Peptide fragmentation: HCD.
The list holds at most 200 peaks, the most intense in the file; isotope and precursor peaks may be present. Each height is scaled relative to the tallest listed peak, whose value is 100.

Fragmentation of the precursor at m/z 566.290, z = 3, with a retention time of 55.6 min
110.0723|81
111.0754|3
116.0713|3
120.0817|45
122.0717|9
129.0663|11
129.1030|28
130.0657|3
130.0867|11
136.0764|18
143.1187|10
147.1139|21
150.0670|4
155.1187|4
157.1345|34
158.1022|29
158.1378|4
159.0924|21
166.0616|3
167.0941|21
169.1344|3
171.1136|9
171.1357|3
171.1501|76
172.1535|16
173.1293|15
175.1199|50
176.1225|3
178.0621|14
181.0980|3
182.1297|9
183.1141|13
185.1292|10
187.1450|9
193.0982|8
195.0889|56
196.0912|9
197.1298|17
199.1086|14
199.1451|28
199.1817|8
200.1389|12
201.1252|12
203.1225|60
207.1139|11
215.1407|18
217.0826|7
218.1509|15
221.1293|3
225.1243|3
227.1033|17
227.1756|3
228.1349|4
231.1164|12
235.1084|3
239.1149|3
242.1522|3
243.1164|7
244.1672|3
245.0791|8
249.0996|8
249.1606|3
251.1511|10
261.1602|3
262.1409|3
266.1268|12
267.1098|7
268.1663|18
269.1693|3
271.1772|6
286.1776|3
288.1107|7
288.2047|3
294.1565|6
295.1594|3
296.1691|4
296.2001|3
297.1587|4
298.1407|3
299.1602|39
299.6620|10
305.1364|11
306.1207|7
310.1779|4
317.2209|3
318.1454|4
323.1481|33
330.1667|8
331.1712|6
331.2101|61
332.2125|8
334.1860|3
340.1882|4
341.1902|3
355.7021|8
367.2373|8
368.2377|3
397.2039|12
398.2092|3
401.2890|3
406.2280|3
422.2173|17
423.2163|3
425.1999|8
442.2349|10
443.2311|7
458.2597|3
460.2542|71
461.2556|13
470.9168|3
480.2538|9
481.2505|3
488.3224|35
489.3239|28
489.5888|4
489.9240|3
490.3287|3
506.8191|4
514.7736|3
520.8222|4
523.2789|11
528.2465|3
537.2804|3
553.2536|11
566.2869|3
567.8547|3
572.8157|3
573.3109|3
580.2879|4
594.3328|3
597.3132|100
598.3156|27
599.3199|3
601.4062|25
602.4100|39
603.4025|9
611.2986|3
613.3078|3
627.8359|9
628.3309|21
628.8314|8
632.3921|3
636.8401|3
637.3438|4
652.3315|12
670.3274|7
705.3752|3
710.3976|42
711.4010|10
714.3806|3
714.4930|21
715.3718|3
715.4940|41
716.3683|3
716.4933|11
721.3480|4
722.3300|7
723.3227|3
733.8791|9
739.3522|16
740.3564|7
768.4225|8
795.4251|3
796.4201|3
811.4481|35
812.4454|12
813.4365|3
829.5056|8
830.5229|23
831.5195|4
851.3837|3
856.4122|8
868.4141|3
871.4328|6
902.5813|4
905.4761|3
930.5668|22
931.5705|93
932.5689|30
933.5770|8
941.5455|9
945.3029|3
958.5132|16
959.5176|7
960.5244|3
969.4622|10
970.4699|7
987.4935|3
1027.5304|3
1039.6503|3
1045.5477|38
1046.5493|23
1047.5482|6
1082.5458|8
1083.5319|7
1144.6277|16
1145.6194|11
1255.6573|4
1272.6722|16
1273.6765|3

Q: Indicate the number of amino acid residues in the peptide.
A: Residue count: 15.

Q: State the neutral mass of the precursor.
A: In daltons, 1695.848, from (m/z − 1.00728) × 3.

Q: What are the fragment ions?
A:
* 175.1199 = y1
* 331.2101 = y3
* 460.2542 = y4
* 597.3132 = y5
* 299.1602 = y5(2+)
* 710.3976 = y6
* 355.7021 = y6(2+)
* 811.4481 = y7
* 406.2280 = y7(2+)
* 958.5132 = y8
* 1045.5477 = y9
* 523.2789 = y9(2+)
* 1144.6277 = y10
* 572.8157 = y10(2+)
* 1272.6722 = y11
* 636.8401 = y11(2+)
* 705.3752 = y12(2+)
* 733.8791 = y13(2+)
* 489.5888 = y13(3+)
* 231.1164 = b2
* 425.1999 = b4
* 553.2536 = b5
* 652.3315 = b6
* 739.3522 = b7
* 442.2349 = y4-H2O
* 443.2311 = y4-NH3
* 580.2879 = y5-NH3
* 1027.5304 = y9-H2O
* 1255.6573 = y11-NH3
* 627.8359 = y11-H2O(2+)
* 628.3309 = y11-NH3(2+)
* 721.3480 = b7-H2O
* 722.3300 = b7-NH3
* 868.4141 = b8-H2O
* 969.4622 = b9-H2O
* 1082.5458 = b10-H2O
* 1083.5319 = b10-NH3
* 203.1225 = a2
* 397.2039 = a4
* 167.0941 = internal GH-CO
* 187.1450 = internal TL-CO
* 195.0889 = internal GH
* 197.1298 = internal TL-H2O
* 200.1389 = internal QV-CO
* 207.1139 = internal SF-CO
* 215.1407 = internal TL
* 228.1349 = internal QV
* 235.1084 = internal SF
* 239.1149 = internal HE-CO
* 249.0996 = internal HE-H2O
* 251.1511 = internal LH
* 266.1268 = internal HQ
* 267.1098 = internal HE
* 294.1565 = internal VGH
* 323.1481 = internal GHQ
* 422.2173 = internal VGHQ
* 110.0723 = H immonium
* 120.0817 = F immonium
* 111.0754 = H immonium 13C
* 176.1225 = y1 13C
* 196.0912 = internal GH 13C
* 299.6620 = y5(2+) 13C
* 332.2125 = y3 13C
* 398.2092 = a4 13C
* 423.2163 = internal VGHQ 13C
* 461.2556 = y4 13C
* 489.9240 = y13(3+) 13C
* 598.3156 = y5 13C
* 599.3199 = y5 13C2
* 628.8314 = y11-NH3(2+) 13C
* 637.3438 = y11(2+) 13C
* 711.4010 = y6 13C
* 740.3564 = b7 13C
* 812.4454 = y7 13C
* 959.5176 = y8 13C
* 960.5244 = y8 13C2
* 970.4699 = b9-H2O 13C
* 1046.5493 = y9 13C
* 1047.5482 = y9 13C2
* 1273.6765 = y11 13C

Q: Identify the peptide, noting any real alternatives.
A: MVGHQVSFTLHEGVR
P(correct): 0.90
Competing matches: none